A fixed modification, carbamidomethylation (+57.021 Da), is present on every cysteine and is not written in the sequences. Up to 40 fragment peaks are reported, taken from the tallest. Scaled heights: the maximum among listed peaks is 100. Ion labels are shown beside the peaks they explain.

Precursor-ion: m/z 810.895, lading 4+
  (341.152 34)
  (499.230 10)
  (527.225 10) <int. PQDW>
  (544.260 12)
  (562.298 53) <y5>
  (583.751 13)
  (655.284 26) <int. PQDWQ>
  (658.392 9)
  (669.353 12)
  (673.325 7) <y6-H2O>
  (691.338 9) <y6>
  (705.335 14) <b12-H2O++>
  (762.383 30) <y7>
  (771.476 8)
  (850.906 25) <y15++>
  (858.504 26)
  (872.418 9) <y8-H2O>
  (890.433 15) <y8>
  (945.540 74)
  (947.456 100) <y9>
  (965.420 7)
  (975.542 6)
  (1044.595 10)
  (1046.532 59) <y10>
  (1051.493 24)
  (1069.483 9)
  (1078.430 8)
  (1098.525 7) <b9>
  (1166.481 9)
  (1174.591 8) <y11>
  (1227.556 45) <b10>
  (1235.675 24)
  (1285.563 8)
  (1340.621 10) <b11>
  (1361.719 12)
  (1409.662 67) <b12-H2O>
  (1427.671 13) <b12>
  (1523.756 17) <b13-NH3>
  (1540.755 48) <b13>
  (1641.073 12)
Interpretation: VYTDETNKFEISIPQDWQVGQAEPNGFK
Reliability: 90%
Also possible: nothing close
Elemental formula: C146H214N36O48
Intensity explained: 64%
Cleavages seen: 12 of 27
Observed mass: 3239.551 Da

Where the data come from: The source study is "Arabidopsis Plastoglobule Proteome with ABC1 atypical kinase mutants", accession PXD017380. Species of origin: Arabidopsis thaliana. Recorded for this sample: strain: Col-0; time: 2.5 weeks growth; medium: soil, 16 hour photoperiod. The proteins were cleaved with trypsin. Spectra were acquired on Q Exactive.